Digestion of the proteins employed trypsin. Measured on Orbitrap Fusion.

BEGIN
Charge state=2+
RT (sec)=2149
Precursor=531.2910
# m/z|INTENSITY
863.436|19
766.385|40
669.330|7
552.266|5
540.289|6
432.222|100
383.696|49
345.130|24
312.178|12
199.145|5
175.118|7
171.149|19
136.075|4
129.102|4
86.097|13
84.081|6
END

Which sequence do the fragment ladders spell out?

Precursor: m/z 531.2910; charge: 2+; neutral mass: 1060.567 Da.

Start at 19.018 (water plus a proton) and follow the y series from the C-terminus:
y1 175.118: +156.100 = R
y2 312.178: +137.060 = H
y4 540.289: +228.111 = perhaps D + L/I, or E + V, or M + P (order unknown)
y5 669.330: +129.041 = E
y6 766.385: +97.055 = P
y7 863.436: +97.051 = P
From the last y ion to the intact peptide (MH+): 198.14 = a mass that would fit V + V

These singly charged ions give only part of the sequence: (198.14 Da)PPE(228.111 Da)HR.

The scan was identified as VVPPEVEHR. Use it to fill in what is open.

VV accounts for the 198.14 gap (calc. 198.137).
VE accounts for the 228.111 gap (calc. 228.111).
Peptide mass: 1060.567 Da (calculated).

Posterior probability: 0.99
Ion assignments: a2 = 171.15; y1 = 175.12; b2 = 199.15; y2 = 312.18; y6²⁺ = 383.70; y7²⁺ = 432.22; y4 = 540.29; internal PPEVE = 552.27; y5 = 669.33; y6 = 766.39; y7 = 863.44